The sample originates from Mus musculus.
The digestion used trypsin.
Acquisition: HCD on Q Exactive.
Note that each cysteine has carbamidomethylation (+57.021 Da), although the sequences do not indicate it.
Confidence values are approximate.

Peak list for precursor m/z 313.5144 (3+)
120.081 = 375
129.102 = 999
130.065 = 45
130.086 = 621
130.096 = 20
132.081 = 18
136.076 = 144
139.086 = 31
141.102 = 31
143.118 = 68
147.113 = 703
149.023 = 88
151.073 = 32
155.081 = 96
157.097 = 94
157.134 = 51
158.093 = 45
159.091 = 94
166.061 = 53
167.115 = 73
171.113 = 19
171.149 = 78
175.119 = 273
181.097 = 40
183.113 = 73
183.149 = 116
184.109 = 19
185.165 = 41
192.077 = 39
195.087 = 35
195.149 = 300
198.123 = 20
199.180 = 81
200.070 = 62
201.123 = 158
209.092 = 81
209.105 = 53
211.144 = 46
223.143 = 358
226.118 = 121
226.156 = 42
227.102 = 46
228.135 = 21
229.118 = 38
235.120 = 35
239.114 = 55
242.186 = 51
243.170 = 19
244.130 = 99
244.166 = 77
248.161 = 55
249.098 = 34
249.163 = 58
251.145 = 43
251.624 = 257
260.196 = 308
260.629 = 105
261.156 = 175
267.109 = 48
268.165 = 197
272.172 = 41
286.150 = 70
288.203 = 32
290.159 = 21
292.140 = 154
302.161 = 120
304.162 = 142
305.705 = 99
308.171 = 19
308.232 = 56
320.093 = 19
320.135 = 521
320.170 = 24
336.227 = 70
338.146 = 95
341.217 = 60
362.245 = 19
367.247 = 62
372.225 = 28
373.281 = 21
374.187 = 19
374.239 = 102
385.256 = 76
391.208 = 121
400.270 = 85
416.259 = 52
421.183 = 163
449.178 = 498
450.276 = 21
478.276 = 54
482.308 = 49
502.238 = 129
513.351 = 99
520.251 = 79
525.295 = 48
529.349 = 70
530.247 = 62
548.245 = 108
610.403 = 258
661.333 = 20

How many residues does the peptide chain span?
It contains 8 residues.

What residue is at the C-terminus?
K = lysine.

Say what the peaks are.
m/z 147.11: y1 +K
m/z 260.20: y2 +L
m/z 373.28: y3 +I
m/z 338.15: b3 +EAH
m/z 129.10: y1-H2O
m/z 130.09: y1-NH3
m/z 242.19: y2-H2O
m/z 243.17: y2-NH3
m/z 320.14: b3-H2O
m/z 449.18: b4-H2O
m/z 548.25: b5-H2O
m/z 661.33: b6-H2O

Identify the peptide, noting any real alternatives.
{"EAHEVILK": "90%"}

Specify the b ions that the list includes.
b3.

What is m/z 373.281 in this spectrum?
The ion y3 gives the peak at m/z 373.281; it corresponds to the last 3 residues (ILK), charge 1+.

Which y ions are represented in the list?
y1, y2 and y3.

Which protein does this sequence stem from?
Glutathione S-transferase theta-1 (Gstt1, Q64471), residues 209 to 216.